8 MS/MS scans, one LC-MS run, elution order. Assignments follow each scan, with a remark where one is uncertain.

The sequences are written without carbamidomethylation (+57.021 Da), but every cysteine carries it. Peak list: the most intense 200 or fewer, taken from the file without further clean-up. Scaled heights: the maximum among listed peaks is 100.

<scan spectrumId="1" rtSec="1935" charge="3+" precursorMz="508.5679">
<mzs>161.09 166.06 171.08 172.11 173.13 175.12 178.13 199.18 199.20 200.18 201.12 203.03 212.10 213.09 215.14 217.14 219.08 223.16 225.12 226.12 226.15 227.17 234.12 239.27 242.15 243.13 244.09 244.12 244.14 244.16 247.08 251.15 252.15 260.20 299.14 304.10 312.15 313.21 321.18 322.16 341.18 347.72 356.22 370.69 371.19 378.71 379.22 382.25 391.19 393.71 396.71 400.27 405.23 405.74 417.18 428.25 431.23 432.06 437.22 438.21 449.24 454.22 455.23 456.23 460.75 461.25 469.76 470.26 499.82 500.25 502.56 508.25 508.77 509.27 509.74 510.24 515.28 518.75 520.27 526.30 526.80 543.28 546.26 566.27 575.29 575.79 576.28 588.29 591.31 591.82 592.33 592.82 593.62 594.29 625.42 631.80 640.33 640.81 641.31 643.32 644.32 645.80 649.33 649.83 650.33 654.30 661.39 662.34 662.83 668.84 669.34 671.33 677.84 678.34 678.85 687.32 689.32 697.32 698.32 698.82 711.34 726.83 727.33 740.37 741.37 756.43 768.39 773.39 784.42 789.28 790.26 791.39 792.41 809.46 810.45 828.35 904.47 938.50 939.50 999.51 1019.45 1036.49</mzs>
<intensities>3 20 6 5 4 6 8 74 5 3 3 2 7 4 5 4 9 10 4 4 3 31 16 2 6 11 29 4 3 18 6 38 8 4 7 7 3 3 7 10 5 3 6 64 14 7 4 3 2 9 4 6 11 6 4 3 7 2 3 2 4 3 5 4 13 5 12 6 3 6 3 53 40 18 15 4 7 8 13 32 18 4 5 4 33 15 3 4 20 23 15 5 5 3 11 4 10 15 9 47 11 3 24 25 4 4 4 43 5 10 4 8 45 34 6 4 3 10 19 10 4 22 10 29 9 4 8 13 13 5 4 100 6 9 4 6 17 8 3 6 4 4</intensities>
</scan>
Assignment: unknown
Part of the spectrum fits: LLEAAAQSSK (2+), giving 227.17 = b2, 321.18 = y3, 356.22 = b3, 449.24 = y4, 591.31 = y6, 662.34 = y7, 784.42 = b8, 791.39 = y8, 904.47 = y9

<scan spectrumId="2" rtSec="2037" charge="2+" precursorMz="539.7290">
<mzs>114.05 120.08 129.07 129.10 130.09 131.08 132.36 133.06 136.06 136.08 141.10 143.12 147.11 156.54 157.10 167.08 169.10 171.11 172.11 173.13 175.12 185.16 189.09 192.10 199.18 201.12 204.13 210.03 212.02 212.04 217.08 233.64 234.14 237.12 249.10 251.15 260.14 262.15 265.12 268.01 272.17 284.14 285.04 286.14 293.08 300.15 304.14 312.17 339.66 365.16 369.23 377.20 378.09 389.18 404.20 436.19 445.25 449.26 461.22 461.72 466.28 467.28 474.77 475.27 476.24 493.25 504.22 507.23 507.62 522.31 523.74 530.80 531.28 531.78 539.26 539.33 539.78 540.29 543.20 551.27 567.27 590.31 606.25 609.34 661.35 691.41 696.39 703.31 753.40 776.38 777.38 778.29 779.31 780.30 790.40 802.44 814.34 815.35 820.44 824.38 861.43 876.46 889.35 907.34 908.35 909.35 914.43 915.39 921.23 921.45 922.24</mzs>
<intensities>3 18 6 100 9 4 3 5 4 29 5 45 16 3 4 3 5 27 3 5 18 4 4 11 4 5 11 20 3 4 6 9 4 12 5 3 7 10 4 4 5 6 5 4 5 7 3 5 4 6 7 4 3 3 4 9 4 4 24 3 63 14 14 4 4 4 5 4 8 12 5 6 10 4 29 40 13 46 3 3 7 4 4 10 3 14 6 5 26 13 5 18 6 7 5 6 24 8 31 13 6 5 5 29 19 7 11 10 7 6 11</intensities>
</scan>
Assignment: YTSCDTGFK
Estimated confidence: low, 45%
Fragment ions: 129.10 = y1-H2O, 136.08 = immonium Y, 814.34 = y7, 120.08 = immonium F, 147.11 = y1, 237.12 = a2, 915.39 = y8, 130.09 = y1-NH3, 815.35 = y7 iso1, 567.27 = y5, 284.14 = y5^2, 265.12 = b2

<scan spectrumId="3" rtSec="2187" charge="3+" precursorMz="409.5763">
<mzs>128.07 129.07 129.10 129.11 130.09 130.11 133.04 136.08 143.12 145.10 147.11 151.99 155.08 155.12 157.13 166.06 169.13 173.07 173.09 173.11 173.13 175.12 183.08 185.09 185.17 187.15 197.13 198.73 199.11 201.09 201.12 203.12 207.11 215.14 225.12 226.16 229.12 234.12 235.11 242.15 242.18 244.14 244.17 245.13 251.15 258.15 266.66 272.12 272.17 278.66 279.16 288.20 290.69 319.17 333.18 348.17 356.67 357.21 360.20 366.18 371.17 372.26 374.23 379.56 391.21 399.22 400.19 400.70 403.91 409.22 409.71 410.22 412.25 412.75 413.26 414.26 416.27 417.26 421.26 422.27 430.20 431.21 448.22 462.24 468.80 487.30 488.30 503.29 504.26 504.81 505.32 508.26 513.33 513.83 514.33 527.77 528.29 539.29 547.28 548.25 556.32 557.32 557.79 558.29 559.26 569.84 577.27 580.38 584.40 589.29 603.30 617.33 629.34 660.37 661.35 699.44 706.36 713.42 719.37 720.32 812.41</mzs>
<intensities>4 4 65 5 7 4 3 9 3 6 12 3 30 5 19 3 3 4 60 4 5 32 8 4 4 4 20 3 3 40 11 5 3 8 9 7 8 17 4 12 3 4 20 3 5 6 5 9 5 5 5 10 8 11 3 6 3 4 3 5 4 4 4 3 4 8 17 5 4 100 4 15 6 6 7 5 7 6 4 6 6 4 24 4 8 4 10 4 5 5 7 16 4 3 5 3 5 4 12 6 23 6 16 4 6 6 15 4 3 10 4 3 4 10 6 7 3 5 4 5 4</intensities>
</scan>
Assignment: no reliable match

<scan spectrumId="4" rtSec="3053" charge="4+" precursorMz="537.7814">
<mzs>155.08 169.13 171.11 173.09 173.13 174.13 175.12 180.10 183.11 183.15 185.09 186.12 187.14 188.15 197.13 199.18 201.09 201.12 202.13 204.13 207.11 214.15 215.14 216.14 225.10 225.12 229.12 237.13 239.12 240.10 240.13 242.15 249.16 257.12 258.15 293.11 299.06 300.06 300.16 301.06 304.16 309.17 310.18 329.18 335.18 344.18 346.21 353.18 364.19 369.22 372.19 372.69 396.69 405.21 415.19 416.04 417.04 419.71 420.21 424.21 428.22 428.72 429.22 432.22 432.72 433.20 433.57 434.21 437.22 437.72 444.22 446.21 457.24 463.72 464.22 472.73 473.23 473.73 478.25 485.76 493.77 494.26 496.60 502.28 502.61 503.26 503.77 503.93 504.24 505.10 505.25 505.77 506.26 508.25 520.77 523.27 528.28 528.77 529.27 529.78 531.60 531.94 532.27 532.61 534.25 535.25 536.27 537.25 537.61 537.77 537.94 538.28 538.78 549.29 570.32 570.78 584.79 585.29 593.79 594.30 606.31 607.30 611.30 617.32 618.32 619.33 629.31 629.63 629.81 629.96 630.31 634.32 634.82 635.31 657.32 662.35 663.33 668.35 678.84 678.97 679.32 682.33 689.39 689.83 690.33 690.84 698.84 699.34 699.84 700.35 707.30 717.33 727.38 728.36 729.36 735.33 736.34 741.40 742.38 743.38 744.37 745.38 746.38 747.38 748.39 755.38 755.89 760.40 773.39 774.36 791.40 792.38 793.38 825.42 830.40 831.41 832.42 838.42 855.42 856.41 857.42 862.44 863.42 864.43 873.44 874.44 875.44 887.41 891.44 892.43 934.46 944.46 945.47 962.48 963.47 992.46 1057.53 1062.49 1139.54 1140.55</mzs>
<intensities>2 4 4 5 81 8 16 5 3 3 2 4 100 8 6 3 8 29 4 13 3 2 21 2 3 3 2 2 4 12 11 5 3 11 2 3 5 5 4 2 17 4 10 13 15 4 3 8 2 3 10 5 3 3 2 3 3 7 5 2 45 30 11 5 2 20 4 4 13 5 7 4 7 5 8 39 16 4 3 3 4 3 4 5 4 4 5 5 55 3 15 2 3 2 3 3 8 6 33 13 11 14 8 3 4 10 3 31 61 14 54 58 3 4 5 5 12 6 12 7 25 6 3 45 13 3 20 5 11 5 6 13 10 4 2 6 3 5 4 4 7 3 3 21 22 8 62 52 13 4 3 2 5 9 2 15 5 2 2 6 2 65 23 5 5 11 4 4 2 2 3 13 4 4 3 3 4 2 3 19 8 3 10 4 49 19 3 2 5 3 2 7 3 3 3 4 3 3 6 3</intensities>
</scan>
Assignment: not identified
Part of the spectrum fits: TIEKFEKEAAEMGK (3+), giving 204.13 = y2, 215.14 = b2, 335.18 = y3, 344.18 = b3, 464.22 = y4, 535.25 = y5, 735.33 = y7, 748.39 = b6, 1139.54 = y10

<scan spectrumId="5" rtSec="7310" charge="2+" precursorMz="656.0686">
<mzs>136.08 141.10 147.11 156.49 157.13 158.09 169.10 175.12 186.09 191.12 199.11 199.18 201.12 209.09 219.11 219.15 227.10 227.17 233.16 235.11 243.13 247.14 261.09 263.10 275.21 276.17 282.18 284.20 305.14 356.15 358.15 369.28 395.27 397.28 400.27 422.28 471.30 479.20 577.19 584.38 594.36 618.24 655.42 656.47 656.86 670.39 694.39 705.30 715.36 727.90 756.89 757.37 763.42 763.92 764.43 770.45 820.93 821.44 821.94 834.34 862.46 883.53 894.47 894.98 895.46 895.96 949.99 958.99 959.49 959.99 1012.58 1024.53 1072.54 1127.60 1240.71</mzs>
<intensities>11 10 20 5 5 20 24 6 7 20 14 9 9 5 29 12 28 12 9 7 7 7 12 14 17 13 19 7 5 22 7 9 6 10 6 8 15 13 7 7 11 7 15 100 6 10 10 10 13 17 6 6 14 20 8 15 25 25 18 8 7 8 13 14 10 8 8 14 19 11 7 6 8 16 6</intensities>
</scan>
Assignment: no peptide assigned

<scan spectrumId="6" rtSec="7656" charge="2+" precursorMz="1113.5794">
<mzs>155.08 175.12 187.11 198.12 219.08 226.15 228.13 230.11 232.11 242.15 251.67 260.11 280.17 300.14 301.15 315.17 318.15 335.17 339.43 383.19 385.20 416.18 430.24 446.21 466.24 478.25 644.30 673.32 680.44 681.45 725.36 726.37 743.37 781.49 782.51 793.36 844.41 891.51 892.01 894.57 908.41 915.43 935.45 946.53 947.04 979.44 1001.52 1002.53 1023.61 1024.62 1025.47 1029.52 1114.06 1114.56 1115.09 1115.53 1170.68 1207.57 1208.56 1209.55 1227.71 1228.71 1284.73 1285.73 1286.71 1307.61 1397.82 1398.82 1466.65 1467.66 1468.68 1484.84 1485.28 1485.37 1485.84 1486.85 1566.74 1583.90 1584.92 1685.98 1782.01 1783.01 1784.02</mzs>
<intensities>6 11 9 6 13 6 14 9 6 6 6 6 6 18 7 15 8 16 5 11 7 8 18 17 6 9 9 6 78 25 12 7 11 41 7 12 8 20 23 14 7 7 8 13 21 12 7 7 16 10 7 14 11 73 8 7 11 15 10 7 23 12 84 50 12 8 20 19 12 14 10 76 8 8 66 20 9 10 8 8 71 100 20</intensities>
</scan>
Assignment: unknown

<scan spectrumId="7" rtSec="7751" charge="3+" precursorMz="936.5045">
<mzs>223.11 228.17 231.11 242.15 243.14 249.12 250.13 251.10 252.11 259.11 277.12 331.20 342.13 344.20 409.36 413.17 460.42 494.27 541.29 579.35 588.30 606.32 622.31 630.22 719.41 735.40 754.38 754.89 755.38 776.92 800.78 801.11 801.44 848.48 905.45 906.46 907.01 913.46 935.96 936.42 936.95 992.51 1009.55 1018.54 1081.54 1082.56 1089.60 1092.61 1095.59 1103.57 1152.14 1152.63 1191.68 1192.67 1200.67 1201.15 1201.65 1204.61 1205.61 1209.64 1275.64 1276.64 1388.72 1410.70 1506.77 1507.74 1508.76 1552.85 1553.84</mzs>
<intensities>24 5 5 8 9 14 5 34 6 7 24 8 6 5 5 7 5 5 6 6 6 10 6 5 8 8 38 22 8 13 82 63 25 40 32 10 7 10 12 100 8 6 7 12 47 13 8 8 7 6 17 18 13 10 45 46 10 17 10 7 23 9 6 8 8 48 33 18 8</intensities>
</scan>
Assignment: no confident match

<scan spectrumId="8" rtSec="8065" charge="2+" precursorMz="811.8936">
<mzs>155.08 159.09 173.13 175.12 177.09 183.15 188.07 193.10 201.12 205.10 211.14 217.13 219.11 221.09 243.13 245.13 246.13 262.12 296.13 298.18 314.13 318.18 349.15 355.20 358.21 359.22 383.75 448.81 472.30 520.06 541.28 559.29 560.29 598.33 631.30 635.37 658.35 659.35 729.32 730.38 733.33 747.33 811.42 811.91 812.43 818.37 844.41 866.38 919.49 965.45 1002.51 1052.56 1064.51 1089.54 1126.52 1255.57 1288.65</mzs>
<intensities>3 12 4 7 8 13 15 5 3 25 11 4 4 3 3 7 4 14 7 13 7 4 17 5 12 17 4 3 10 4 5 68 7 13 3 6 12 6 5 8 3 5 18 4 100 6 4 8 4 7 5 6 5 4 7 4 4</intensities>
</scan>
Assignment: [Acetyl]-LSSSLQCVFTGPER
Estimated confidence: very low, 35%
Fragment ions: 559.29 = y5, 560.29 = y5 iso1, 965.45 = y8, 175.12 = y1, 818.37 = b7, 1064.51 = b9, 541.28 = y5-H2O, 243.13 = b2

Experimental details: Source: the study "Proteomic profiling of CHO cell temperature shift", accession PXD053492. Sample: Cricetulus griseus. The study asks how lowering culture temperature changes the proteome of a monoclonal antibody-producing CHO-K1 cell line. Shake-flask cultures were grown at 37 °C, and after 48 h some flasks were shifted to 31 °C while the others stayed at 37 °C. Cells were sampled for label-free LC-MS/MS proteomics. Recorded for this sample: strain: CHO-K1 (monoclonal antibody producing); material: cells; medium: SFM-II; treatment: 37 °C (no shift). Peptides were produced with trypsin as the protease. Fragmentation by HCD; spectra measured on Orbitrap Eclipse.